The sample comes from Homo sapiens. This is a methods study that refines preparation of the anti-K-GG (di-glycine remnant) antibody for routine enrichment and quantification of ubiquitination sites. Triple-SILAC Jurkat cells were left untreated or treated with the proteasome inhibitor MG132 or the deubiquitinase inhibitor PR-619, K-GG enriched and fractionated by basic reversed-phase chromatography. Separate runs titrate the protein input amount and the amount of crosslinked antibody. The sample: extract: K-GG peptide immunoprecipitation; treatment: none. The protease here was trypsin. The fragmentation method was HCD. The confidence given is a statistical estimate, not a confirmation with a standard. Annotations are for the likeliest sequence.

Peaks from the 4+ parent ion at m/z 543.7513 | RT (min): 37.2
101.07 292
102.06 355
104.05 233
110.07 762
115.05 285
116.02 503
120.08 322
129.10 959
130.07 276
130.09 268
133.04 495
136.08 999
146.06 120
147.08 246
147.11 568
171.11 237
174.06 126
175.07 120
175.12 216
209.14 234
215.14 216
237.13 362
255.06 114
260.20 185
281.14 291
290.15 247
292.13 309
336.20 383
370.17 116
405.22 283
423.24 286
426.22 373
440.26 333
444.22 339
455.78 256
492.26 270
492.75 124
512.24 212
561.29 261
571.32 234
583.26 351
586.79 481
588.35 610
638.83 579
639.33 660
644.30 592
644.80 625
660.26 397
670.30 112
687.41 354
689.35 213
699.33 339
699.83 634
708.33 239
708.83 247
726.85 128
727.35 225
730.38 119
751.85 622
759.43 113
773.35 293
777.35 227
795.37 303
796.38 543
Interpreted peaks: y1 +K (147.11), y2 +L (260.20), y6 (687.41), y8^2+ +HC(+57.02) (492.75), y10^2+ +ST (586.79), y11^2+ +D (644.30), y12^2+ +Q (708.33), y13^2+ +S (751.85), y14^2+ +S (795.37), b2 +HV (237.13), b3 +V (336.20), b4 +S (423.24), b5 +C(+57.02) (583.26), b6 +S (670.30), y1-H2O (129.10), y1-NH3 (130.09), y12-H2O^2+ (699.33), y12-NH3^2+ (699.83), b4-H2O (405.22), b7-H2O^2+ (370.17), a2 (209.14), Imm-Q (101.07), Imm-E (102.06), Imm-H (110.07), Imm-C(cam) (133.04), y11^2+ M+1 (644.80), y12^2+ M+1 (708.83)
Likeliest peptide: HVVSC(+57.02)SSQDSTHC(+57.02)AENLLK (99%)
PTMs: carbamidomethylation on C5 and carbamidomethylation on C13
Chemical formula: C87H142N28O33S2
Calculated monoisotopic mass: 2170.9736 Da
Precursor error: +1.2 ppm
Bond coverage: 12 of 18
Stretches of unproven order: H1-V2, S10-T11, H12-C13, A14-L17